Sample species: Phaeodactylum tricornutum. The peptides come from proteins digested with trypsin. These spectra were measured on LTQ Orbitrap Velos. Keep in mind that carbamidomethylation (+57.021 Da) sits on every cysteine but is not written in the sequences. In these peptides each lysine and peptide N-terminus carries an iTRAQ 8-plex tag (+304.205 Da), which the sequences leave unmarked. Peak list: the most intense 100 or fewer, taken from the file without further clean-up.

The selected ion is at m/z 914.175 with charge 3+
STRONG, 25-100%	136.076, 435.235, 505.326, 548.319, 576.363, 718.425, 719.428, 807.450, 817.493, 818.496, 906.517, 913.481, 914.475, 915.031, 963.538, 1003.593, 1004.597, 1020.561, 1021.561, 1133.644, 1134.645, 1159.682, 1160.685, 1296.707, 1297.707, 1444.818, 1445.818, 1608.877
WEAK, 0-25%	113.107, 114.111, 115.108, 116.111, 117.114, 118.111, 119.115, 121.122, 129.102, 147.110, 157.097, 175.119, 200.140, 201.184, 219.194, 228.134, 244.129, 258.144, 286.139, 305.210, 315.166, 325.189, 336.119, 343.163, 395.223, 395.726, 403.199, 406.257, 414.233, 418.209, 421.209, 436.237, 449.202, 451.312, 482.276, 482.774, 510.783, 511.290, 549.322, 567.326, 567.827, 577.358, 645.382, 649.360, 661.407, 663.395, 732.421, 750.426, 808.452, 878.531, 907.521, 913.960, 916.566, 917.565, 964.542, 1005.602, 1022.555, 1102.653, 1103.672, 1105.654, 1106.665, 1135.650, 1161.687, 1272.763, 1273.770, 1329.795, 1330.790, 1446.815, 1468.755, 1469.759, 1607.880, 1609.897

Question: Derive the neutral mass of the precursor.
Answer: With 1.00728 as the proton mass, (m/z − 1.00728) × 3 = 2739.503 Da.

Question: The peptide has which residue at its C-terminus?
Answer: Arginine, written R.

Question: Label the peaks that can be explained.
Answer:
175.119  y1
435.235  y3
548.319  y4
661.407  y5
718.425  y6
817.493  y7
916.566  y8
1003.593  y9
1102.653  y10
1159.682  y11
1272.763  y12
1329.795  y13
1444.818  y14
1607.880  y15
406.257  b1
505.326  b2
576.363  b3
663.395  b4
750.426  b5
807.450  b6
906.517  b7
963.538  b8
1020.561  b9
1133.644  b10
1296.707  b11
1468.755  b13
418.209  y3-NH3
645.382  b4-H2O
732.421  b5-H2O
1105.654  a10
129.102  internal GV-CO
157.097  internal GV
228.134  internal GGL
244.129  internal SGV
258.144  internal VAS
286.139  internal N[Deamidated]GI
336.119  internal YN[Deamidated]G
343.163  internal N[Deamidated]GIG
449.202  internal GLYN[Deamidated]
136.076  immonium Y
305.210  tag ion
113.107  tag reporter
114.111  tag reporter
115.108  tag reporter
116.111  tag reporter
117.114  tag reporter
118.111  tag reporter
119.115  tag reporter
121.122  tag reporter
436.237  y3 13C
549.322  y4 13C
719.428  y6 13C
808.452  b6 13C
818.496  y7 13C
907.521  b7 13C
917.565  y8 13C
964.542  b8 13C
1004.597  y9 13C
1005.602  y9 13C2
1021.561  b9 13C
1106.665  a10 13C
1134.645  b10 13C
1135.650  b10 13C2
1160.685  y11 13C
1161.687  y11 13C2
1273.770  y12 13C
1297.707  b11 13C
1445.818  y14 13C
1446.815  y14 13C2
1469.759  b13 13C
1608.877  y15 13C

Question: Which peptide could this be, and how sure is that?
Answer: TVASSGVGGLYN[Deamidated]GIGVSVVGIIPYR
Estimated probability: 0.85

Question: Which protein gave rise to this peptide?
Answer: ADP/ATP translocase (PTTT1_LOCUS19544, A0A8J9X2W8), residues 162 to 186.

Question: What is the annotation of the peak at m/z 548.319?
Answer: It is y4 at m/z 548.319: the last 4 residues (IPYR), charge 1+.